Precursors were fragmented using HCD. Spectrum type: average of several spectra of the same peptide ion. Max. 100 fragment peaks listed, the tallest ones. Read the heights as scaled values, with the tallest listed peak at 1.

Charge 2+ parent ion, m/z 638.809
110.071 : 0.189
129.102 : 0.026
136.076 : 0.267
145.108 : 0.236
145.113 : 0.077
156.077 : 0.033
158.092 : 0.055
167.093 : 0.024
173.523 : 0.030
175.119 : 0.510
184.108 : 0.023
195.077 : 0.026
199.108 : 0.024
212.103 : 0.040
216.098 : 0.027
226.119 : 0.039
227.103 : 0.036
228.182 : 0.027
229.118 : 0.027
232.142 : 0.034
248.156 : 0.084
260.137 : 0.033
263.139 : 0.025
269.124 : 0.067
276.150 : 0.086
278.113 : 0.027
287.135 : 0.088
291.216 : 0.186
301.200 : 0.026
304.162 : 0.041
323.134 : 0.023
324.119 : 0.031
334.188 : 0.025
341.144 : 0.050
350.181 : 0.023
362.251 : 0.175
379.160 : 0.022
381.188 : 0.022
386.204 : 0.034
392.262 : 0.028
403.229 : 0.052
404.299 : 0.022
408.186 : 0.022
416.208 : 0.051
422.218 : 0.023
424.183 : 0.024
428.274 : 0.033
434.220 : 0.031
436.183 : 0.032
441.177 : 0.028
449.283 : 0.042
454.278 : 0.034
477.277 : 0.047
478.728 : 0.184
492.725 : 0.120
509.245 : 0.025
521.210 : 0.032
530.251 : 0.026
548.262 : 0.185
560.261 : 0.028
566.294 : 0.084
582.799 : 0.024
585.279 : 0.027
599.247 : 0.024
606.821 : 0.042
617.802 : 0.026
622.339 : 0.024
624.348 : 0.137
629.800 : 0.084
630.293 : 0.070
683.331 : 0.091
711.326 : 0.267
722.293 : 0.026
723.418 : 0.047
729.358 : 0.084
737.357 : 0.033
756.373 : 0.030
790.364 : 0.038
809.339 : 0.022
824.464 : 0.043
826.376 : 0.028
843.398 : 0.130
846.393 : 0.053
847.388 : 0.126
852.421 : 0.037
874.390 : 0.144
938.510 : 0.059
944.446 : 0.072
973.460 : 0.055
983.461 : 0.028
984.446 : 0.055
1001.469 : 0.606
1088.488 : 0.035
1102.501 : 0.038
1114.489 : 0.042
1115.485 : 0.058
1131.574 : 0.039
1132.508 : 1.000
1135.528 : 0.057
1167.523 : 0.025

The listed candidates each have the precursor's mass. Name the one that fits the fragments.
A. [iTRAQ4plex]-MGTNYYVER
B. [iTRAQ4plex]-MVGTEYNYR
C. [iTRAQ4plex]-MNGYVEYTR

A, that is, [iTRAQ4plex]-MGTNYYVER.

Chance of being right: 99%
Marked peaks:
ion	m/z
Y immonium	136.076
cleaved tag	145.108
y1-NH3	158.092
y1	175.119
int(TN)	216.098
int(VE)	229.118
a1	248.156
int(YV)	263.139
b1	276.150
int(NY)	278.113
y2-NH3	287.135
y2	304.162
int(TNY)	379.160
y3-NH3	386.204
y3	403.229
b3-H2O	416.208
b3	434.220
int(GTNY)	436.183
int(NYY)	441.177
y8-NH3^2	492.725
b4-H2O	530.251
b4	548.262
y4	566.294
parent-H2O^2	629.800
parent-NH3^2	630.293
a5	683.331
b5	711.326
y5	729.358
y6-NH3	826.376
y6	843.398
a6	846.393
b6	874.390
y7	944.446
b7	973.460
y8-H2O	983.461
y8-NH3	984.446
y8	1001.469
b8	1102.501